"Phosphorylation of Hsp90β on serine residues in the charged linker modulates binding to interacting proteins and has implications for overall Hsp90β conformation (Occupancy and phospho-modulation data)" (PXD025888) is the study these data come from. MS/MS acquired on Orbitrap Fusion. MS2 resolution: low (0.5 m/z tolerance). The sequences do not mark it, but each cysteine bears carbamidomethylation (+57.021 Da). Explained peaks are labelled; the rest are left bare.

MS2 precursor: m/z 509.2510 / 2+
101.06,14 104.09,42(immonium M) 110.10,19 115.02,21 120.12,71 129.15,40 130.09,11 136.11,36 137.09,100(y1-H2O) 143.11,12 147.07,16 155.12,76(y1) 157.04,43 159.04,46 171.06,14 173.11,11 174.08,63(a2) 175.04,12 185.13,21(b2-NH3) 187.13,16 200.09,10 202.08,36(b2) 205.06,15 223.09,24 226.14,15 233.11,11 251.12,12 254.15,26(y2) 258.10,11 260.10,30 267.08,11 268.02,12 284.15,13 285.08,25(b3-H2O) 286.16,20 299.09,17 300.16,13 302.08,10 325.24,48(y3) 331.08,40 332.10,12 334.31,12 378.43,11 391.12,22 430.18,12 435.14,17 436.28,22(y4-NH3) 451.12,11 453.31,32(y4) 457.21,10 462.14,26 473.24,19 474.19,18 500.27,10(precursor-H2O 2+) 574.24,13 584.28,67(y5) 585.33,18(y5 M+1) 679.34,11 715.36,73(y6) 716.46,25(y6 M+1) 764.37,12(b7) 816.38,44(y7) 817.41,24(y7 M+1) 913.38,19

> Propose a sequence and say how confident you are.
NSTMMQAVK[+8.0142]
Match probability: 0.99
Other candidates: none found

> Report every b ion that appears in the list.
b2 and b7.

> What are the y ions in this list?
y1, y2, y3, y4, y5, y6 and y7.

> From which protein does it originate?
mRNA-decapping enzyme 1A (DCP1A, Q9NPI6), residues 338 to 346.